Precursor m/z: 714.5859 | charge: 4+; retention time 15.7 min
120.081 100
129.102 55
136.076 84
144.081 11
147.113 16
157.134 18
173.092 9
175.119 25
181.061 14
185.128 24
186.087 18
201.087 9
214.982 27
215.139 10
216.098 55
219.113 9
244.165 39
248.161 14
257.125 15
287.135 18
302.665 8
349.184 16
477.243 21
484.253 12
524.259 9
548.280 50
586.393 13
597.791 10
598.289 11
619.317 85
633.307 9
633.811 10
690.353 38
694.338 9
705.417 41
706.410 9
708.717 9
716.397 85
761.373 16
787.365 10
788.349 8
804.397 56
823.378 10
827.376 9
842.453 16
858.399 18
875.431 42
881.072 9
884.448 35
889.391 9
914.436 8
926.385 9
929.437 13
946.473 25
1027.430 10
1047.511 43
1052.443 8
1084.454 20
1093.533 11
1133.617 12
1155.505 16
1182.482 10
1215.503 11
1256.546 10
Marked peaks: 136.076 is imm(Y) | 216.098 is b2 | 175.119 is y1 | 1084.454 is y9 | 287.135 is b3 | 761.373 is y20^3+ | 1155.505 is y10 | 1256.546 is y11 | 1027.430 is y8 | 823.378 is y6 | 926.385 is y7 | 694.338 is y5
Best match: SQAETGEIKGHYLNATAGTCEEMMKR (0.90)
Elemental formula: C117H191N35O42S3 | Monoisotopic mass: 2854.3048 Da | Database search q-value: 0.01 | Stretches of unproven order: S1-Q2, E4-G6, E7-A15, E22-K25

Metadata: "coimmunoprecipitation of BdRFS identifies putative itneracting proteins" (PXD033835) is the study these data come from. The analysed material came from Brachypodium distachyon. Conditions of this sample: material: leaf; health: healthy; extract: co-immunoprecipitation eluate, in-gel trypsin digest. Proteins were subjected to digestion with trypsin. The peptide ions were fragmented by HCD; the mass spectrometer was Q Exactive HF.